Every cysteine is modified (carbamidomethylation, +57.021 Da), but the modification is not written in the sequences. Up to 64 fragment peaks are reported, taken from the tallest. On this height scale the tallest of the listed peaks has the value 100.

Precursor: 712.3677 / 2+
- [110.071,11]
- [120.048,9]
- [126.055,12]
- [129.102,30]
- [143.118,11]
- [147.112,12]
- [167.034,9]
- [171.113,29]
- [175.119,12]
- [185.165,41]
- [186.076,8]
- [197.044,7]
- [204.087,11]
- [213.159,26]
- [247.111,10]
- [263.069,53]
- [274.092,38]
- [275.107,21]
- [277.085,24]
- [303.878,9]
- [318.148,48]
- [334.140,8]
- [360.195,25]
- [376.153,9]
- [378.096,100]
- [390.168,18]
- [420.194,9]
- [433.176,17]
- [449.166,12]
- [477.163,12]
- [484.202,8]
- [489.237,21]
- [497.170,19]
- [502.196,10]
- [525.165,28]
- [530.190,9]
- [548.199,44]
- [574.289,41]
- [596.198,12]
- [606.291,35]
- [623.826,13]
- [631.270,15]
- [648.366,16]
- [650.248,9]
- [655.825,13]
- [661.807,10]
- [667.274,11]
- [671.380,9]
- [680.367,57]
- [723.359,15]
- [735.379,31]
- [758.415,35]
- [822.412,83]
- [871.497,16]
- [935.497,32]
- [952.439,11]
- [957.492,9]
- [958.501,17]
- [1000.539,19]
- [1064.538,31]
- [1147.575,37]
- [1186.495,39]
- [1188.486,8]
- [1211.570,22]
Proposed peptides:
1) LVM[Oxidation]ELSGEM[Oxidation]VRK [very strong]
Mods: oxidation on M3 and oxidation on M9
Theoretical neutral mass: 1422.7211 Da
Precursor error: -0.2 ppm
Matched intensity: 47%
Cleavages seen: 7 of 11
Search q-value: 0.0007
Protein's organism: Homo sapiens
Observed mass: 1422.721 Da
Residues whose order the peaks leave open: G7-R11
Assigned peaks:
y1 147.112
y6 735.379
y7 822.412
y8 935.497
y9 1064.538
y10 1211.570
y10(2+) 606.291
y11(2+) 655.825
b2 213.159
b3 360.195
b4 489.237
y1-18 129.102
y6-64 671.380
y7-64 758.415
y8-64 871.497
y9-64 1000.539
y10-64 1147.575
y10-64(2+) 574.289
y11-64(2+) 623.826
a2 185.165
parent-64(2+) 680.367
int. VM[Oxidation]E 376.153
int. M[Oxidation]EL 390.168
int. GEM[Oxidation]V 433.176

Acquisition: Material from Homo sapiens was analysed. The sample: material: right atrium biopsy; clinical group: mitral valve regurgitation; fraction: 2. The proteins had been digested by trypsin. The measurements used Q Exactive as the mass spectrometer and HCD for fragmentation.